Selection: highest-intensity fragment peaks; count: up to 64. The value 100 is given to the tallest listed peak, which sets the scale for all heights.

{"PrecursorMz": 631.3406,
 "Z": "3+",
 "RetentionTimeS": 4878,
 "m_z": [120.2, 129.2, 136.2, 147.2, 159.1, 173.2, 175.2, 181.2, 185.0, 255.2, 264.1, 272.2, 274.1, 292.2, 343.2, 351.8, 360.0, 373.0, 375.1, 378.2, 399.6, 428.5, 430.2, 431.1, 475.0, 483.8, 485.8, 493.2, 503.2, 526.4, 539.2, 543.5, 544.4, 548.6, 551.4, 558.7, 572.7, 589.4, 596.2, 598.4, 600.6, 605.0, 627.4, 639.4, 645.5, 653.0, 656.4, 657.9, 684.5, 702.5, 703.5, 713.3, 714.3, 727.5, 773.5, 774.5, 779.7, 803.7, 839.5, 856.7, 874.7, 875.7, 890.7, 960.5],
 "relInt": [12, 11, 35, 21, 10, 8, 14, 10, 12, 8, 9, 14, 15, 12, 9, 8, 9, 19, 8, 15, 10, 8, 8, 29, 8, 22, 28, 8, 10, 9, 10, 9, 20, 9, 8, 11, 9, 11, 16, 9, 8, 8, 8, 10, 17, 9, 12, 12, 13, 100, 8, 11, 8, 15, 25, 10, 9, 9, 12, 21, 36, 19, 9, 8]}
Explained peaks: 175.2: y(1), 544.4: y(5), 645.5: y(6), 702.5: y(7), 351.8: y(7)++, 773.5: y(8), 874.7: y(9), 656.4: b(6), 727.5: b(7), 627.4: y(6)-H2O, 684.5: y(7)-H2O, 639.4: b(6)-NH3, 551.4: b(10)-H2O++, 526.4: y(5)-H2O or b(5)-NH3, 120.2: imm F, 136.2: imm Y, 703.5: y(7) isotope, 774.5: y(8) isotope, 875.7: y(9) isotope
Plausible peptides:
1) LGPFQIAYQTAGTLNAAR [confident, 99%]
Modifications: none; Calculated mass: 1890.9952 Da; Error: +2.5 ppm; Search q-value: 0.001; Neutral mass: 1891.000 Da; Residues whose order the peaks leave open: L1-I6, Y8-Q9, L14-A17

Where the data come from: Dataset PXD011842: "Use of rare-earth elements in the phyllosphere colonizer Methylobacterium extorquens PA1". Sample species: Methylorubrum extorquens PA1. Conditions of this sample: strain: PA1; material: bacterial cells. Protease for the digest: trypsin. Spectra were acquired by HCD fragmentation; the instrument was Orbitrap Fusion. Fragment m/z values are accurate only to about 0.5.